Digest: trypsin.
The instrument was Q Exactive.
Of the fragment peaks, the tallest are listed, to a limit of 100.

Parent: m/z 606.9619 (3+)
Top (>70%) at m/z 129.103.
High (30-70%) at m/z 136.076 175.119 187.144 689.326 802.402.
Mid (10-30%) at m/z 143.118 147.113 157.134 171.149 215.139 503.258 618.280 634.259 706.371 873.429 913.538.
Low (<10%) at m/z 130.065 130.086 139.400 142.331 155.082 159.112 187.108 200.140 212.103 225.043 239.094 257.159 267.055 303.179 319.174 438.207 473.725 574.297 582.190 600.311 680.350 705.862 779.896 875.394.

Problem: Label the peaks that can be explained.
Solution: 175.12 -> y1; 303.18 -> y2; 503.26 -> y4; 618.28 -> y5; 689.33 -> y6; 802.40 -> y7; 873.43 -> y8; 257.16 -> b2; 473.73 -> b8^2+

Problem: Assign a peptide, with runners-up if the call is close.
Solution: KQC(cam)ADLETAIADAEQR (secure)